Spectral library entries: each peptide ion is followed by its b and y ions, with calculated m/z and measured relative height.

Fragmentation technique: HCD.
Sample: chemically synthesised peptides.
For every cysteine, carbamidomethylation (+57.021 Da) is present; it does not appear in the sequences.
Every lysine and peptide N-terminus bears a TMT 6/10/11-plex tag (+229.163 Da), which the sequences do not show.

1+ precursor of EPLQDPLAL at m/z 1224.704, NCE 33
* 359.2128 -> 56 "b1"
* 413.2758 -> 8 "y4"
* 456.2656 -> 8 "b2"
* 528.3028 -> 1 "y5"
* 569.3496 -> 17 "b3"
* 656.3614 -> 1 "y6"
* 697.4082 -> 22 "b4"
* 812.4351 -> 100 "b5"
* 866.4982 -> 9 "y8"
* 909.4879 -> 3 "b6"
* 1022.5720 -> 9 "b7"
* 1093.6091 -> 9 "b8"

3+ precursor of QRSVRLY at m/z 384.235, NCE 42
* 182.0812 -> 63 "y1"
* 257.6686 -> 81 "b2²⁺"
* 295.1652 -> 13 "y2"
* 301.1846 -> 63 "b3²⁺"
* 350.7188 -> 29 "b4²⁺"
* 358.2288 -> 100 "b1"
* 397.2376 -> 8 "y6²⁺"
* 451.2664 -> 42 "y3"
* 514.3299 -> 8 "b2"
* 550.3348 -> 42 "y4"
* 637.3668 -> 59 "y5"
* 700.4304 -> 19 "b4"

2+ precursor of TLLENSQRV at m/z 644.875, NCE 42
* 118.0863 -> 5 "y1"
* 274.1874 -> 12 "y2"
* 331.2179 -> 89 "b1"
* 402.2459 -> 11 "y3"
* 444.3019 -> 100 "b2"
* 489.2780 -> 12 "y4"
* 557.3860 -> 88 "b3"
* 603.3209 -> 42 "y5"
* 686.4286 -> 83 "b4"
* 732.3635 -> 15 "y6"
* 800.4716 -> 36 "b5"
* 845.4476 -> 18 "y7"
* 887.5035 -> 17 "b6"
* 958.5316 -> 22 "y8"
* 1015.5621 -> 14 "b7"

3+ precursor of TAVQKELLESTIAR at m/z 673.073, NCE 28
* 175.1190 -> 82 "y1"
* 246.1561 -> 8 "y2"
* 331.2179 -> 27 "b1"
* 359.2401 -> 6 "y3"
* 402.2550 -> 21 "b2"
* 460.2878 -> 4 "y4"
* 493.8236 -> 15 "b5²⁺"
* 501.3234 -> 10 "b3"
* 547.3198 -> 53 "y5"
* 558.3448 -> 100 "b6²⁺"
* 614.8869 -> 81 "b7²⁺"
* 629.3820 -> 9 "b4"
* 676.3624 -> 13 "y6"
* 694.9192 -> 15 "y10²⁺"
* 735.9503 -> 65 "b9²⁺"
* 758.9484 -> 16 "y11²⁺"
* 779.4662 -> 15 "b10²⁺"
* 789.4465 -> 15 "y7"
* 808.4827 -> 17 "y12²⁺"
* 829.9901 -> 26 "b11²⁺"
* 844.0012 -> 29 "y13²⁺"
* 902.5306 -> 12 "y8"
* 922.0507 -> 44 "b13²⁺"
* 1031.5731 -> 5 "y9"

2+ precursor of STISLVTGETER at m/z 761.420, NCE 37
* 175.1190 -> 100 "y1"
* 304.1616 -> 12 "y2"
* 317.2022 -> 54 "b1"
* 405.2092 -> 51 "y3"
* 418.2499 -> 72 "b2"
* 531.3340 -> 45 "b3"
* 534.2518 -> 4 "y4"
* 591.2733 -> 17 "y5"
* 618.3660 -> 75 "b4"
* 692.3210 -> 22 "y6"
* 731.4501 -> 73 "b5"
* 791.3893 -> 17 "y7"
* 830.5185 -> 38 "b6"
* 904.4734 -> 13 "y8"
* 931.5662 -> 13 "b7"
* 988.5876 -> 7 "b8"
* 991.5055 -> 35 "y9"
* 1104.5895 -> 15 "y10"
* 1117.6302 -> 12 "b9"
* 1205.6372 -> 19 "y11"
* 1218.6779 -> 3 "b10"
* 1347.7205 -> 13 "b11"

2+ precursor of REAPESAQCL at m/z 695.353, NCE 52
* 132.1019 -> 26 "y1"
* 292.1326 -> 39 "y2"
* 386.2713 -> 78 "b1"
* 406.7268 -> 100 "b5²⁺"
* 450.2429 -> 41 "b6²⁺"
* 485.7614 -> 7 "b7²⁺"
* 515.3139 -> 39 "b2"
* 586.3510 -> 26 "b3"
* 683.4038 -> 5 "b4"
* 812.4464 -> 42 "b5"
* 899.4784 -> 21 "b6"
* 970.5155 -> 7 "b7"